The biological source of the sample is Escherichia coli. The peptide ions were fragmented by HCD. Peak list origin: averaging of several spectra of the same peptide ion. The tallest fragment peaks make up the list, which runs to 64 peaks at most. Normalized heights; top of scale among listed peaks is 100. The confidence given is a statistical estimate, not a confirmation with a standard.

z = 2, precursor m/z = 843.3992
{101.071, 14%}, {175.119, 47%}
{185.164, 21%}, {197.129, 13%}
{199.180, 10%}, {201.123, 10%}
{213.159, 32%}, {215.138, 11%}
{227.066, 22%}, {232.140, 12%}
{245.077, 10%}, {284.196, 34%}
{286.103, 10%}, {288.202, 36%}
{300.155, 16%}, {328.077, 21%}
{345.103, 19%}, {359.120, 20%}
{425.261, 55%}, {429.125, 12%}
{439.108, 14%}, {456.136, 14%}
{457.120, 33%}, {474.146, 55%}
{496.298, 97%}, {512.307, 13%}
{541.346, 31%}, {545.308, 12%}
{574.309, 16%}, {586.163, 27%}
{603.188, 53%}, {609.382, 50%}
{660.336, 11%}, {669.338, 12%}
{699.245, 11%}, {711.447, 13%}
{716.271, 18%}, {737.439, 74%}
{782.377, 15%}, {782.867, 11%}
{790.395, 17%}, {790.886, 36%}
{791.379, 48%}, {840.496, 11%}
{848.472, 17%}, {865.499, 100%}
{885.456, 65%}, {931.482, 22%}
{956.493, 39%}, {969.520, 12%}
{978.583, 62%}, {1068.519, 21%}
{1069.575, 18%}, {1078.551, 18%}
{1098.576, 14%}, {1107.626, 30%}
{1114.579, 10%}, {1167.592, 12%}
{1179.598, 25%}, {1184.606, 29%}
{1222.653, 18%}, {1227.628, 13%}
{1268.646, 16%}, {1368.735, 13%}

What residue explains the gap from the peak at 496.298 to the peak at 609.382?
The separation is 113.084, consistent with leucine or isoleucine (L/I) at residue mass 113.084.

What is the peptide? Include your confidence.
M(+15.99)SDNDELQQIAHLR
Assignment confidence: confident

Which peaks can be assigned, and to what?
101.071 Q immonium | 175.119 y1 | 286.103 b3-CH4SO | 288.202 y2 | 345.103 int DND | 359.120 int NDE | 425.261 y3 | 474.146 int DNDE | 496.298 y4 | 545.308 y9-H2O(2+) | 609.382 y5 | 660.336 y11-NH3(2+) | 737.439 y6 | 848.472 y7-NH3 | 865.499 y7 | 978.583 y8 | 1107.626 y9 | 1222.653 y10

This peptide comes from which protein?
Pyridoxine/pyridoxamine 5'-phosphate oxidase (pdxH, P0AFI7), residues 1 to 14.